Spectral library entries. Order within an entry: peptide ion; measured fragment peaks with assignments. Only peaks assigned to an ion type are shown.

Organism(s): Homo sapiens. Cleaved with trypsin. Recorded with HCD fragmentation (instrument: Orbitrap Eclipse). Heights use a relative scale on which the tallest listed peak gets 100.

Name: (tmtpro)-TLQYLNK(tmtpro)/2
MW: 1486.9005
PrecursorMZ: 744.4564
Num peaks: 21
136.075 10 imm Y
305.213 49 whole tag
378.266 19 a1
406.260 75 b1
451.318 100 y1
501.333 15 b2-H2O
519.344 52 b2
548.335 9 y2-NH3
565.361 79 y2
619.407 11 a3
647.402 94 b3
678.444 54 y3
735.942 20 p-NH3^2+
782.471 26 a4
810.465 71 b4
841.507 68 y4
895.556 9 a5
923.547 47 b5
969.567 32 y5
1037.590 34 b6
1082.651 28 y6
Match probability: 99%

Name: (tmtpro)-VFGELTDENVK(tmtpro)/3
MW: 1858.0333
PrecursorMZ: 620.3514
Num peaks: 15
120.081 13 imm F
305.214 21 whole tag
376.287 12 a1
404.282 42 b1
451.320 100 y1
550.388 16 y2
551.351 15 b2
608.372 16 b3
664.430 12 y3
709.419 13 a4
737.414 84 b4
822.504 4 a5
850.498 15 b5
951.545 5 b6
1066.571 7 b7
Match probability: 99%

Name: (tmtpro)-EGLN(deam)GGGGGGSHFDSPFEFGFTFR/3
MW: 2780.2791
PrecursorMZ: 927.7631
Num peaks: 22
110.071 75 imm H
120.080 21 imm F
175.118 28 y1
434.254 25 b1
604.362 38 b3
627.324 40 y5
643.306 26 b12^2+
716.840 25 b13^2+
719.385 40 b4
774.351 31 b14^2+
774.398 22 y6
817.870 31 b15^2+
866.403 24 b16^2+
1120.554 30 a11
1130.537 25 b11-H2O
1147.551 81 y9
1148.552 100 b11
1234.585 95 y10
1349.613 48 y11
1350.614 63 y11 iso1
1496.678 54 y12
1497.682 71 y12 iso1
Match probability: 99%

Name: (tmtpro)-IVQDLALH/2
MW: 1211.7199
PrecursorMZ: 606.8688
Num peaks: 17
110.071 32 imm H
156.077 100 y1
244.093 6 int(QD)
251.150 6 y2-H2O
269.161 18 y2
305.214 9 whole tag
340.197 4 y3
343.161 7 int(VQD)
390.303 12 a1
418.298 35 b1
453.283 3 y4
517.366 30 b2
645.424 12 b3
760.451 92 b4
845.540 6 a5
873.534 31 b5
944.572 33 b6
Match probability: 99%